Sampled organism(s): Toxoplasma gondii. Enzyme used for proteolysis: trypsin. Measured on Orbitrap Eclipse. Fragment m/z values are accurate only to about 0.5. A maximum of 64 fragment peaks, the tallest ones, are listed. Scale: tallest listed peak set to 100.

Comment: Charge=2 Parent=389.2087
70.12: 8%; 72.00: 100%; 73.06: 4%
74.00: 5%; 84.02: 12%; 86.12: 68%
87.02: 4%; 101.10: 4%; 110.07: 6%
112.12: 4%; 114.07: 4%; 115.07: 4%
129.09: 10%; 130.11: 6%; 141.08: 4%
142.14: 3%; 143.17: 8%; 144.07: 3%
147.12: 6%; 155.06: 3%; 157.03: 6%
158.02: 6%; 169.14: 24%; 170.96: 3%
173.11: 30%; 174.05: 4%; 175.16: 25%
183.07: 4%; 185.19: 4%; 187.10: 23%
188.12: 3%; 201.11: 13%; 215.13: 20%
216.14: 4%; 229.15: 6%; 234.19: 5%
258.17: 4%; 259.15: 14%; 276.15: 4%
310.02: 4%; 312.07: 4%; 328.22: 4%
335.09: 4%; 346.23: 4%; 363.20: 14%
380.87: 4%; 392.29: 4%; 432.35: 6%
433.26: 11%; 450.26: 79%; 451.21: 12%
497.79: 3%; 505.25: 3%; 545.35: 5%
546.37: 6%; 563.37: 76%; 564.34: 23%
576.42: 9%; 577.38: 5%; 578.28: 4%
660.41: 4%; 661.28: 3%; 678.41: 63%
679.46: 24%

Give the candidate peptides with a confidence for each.
VDISSTR (prob. 99%)

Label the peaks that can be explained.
{"450.26": "y4", "563.37": "y5", "86.12": "Imm-L/I", "678.41": "y6", "175.16": "y1", "679.46": "y6 isotope", "187.10": "a2", "564.34": "y5 isotope", "215.13": "b2", "259.15": "y2-17", "363.20": "y3", "451.21": "y4 isotope", "433.26": "y4-17", "432.35": "y4-18", "546.37": "y5-17", "545.35": "y5-18", "276.15": "y2", "346.23": "y3-17", "328.22": "b3", "660.41": "y6-18", "258.17": "y2-18"}

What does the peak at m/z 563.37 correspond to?
m/z 563.37 is assigned as y5, that is, the last 5 residues (ISSTR), charge 1+.

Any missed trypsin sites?
There are none.

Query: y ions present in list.
y1, y2, y3, y4, y5 and y6.

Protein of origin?
PH domain-containing protein (TGME49_202120, S8GEJ5), residues 1206 to 1212.